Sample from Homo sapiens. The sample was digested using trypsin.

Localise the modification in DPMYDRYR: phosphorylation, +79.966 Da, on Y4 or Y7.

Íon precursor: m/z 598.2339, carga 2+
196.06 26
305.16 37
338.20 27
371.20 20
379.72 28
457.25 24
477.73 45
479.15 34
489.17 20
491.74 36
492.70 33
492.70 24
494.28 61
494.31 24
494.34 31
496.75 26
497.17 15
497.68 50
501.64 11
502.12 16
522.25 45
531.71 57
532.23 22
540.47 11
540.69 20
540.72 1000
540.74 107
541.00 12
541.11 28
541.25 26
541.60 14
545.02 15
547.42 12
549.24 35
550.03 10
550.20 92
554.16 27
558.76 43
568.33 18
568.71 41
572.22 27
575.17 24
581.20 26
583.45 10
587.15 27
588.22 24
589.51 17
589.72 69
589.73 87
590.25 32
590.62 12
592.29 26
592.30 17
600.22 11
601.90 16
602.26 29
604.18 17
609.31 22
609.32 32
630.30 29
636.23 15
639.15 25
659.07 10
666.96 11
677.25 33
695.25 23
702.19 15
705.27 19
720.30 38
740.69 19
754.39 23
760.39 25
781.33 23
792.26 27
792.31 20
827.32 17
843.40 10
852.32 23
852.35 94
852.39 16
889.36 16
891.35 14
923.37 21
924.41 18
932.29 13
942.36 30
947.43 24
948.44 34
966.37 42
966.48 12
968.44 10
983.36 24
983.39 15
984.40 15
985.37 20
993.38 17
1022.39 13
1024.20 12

site: Y4 | peptide: DPMY[Phospho]DRYR. The signal assigned to y(4)^2 at 305.16, y(3) at 494.28 and b(4) at 587.15 is compatible with Y4 and not with Y7.

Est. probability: 0.99
Annotated peaks: 305.16: y(4)^2 | 494.28: y(3) | 531.71: y(7)-18^2 | 540.72: y(7)^2 | 549.24: prec-98^2 | 587.15: b(4) | 589.72: prec-17^2 | 592.29: y(4)-17 | 609.31: y(4) | 702.19: b(5) | 852.35: y(5) | 966.37: y(6)-17 | 983.39: y(6)